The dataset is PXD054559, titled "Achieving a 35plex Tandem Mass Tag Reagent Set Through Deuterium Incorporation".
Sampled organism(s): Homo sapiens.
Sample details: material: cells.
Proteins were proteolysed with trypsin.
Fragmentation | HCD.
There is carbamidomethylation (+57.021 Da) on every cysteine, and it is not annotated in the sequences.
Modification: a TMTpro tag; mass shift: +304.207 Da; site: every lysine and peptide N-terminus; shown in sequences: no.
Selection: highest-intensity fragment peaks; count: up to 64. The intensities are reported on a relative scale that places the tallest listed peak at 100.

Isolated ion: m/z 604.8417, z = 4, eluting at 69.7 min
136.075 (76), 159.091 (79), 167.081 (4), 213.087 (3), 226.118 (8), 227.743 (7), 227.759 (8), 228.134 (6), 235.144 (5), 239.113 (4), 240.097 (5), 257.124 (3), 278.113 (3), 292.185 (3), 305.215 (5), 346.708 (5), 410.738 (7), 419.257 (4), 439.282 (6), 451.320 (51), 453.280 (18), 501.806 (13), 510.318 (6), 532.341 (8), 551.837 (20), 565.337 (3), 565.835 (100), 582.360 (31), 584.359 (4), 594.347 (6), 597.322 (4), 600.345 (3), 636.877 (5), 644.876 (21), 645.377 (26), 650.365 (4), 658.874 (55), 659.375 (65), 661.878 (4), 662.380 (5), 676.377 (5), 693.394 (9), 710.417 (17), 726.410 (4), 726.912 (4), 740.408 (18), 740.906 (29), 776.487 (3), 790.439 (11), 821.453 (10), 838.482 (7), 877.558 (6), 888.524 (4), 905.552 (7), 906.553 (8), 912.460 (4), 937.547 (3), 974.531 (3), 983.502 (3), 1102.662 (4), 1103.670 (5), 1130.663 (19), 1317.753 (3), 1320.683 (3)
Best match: RPTFVPQWYVQQMK [almost certain]
Elemental formula: C101[13C]14H176N24[15N]4O26S
Calculated monoisotopic mass: 2415.3382 Da
Matched intensity: 75%
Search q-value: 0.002
Protein's organism: Homo sapiens
Neutral mass: 2415.338 Da
Residues the ladder does not order: R1-V5
What each peak is: 565.835 (b7++), 159.091 (imm(W)), 136.075 (imm(Y)), 659.375 (b8++ 13C), 658.874 (b8++), 451.320 (y1), 582.360 (y2), 740.906 (b9++ 13C), 1130.663 (b7), 740.408 (b9++), 453.280 (b5++), 710.417 (y3), 501.806 (b6++), 821.453 (y4-NH3), 693.394 (y3-NH3), 226.118 (internal-PQ), 906.553 (b5 13C), 838.482 (y4), 905.552 (b5), 228.134 (internal-VQ), 877.558 (a5), 305.215 (tag ion), 1103.670 (a7 13C), 888.524 (b5-NH3), 1102.662 (a7), 650.365 (b8-NH3++), 257.124 (internal-QQ), 937.547 (y5), 565.337 (y2-NH3)